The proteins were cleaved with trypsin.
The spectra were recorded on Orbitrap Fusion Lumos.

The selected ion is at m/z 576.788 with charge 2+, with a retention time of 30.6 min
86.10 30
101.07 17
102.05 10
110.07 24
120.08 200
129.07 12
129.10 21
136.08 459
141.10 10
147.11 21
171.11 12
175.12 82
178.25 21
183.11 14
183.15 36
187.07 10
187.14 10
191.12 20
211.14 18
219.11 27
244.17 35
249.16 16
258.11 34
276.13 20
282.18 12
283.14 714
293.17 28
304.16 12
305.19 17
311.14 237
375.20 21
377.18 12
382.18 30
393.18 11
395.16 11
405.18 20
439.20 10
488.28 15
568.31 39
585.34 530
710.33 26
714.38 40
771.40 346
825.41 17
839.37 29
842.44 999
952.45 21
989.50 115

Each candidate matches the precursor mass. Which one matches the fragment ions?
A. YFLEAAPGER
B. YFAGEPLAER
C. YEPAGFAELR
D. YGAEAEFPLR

B, that is, YFAGEPLAER. Matched ions (b and y): 5 for A, 13 for B, 3 for C and 2 for D.

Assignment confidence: high, 99%
What each peak is: {"y1": 175.12, "y2": 304.16, "y3": 375.20, "y4": 488.28, "y5": 585.34, "y5^2": 293.17, "y6": 714.38, "y7": 771.40, "y8": 842.44, "y9": 989.50, "b2": 311.14, "b3": 382.18, "b4": 439.20, "y5-17": 568.31, "y8-17": 825.41, "a2": 283.14, "int(AG-28)": 101.07, "int(AG)": 129.07, "int(PL-28)": 183.15, "int(GE)": 187.07, "int(FA-28)": 191.12, "int(PL)": 211.14, "int(FA)": 219.11, "int(AGE)": 258.11, "int(FAG)": 276.13, "int(PLA)": 282.18, "int(FAGE)": 405.18, "Imm-L/I": 86.10, "Imm-E": 102.05, "Imm-F": 120.08, "Imm-Y": 136.08}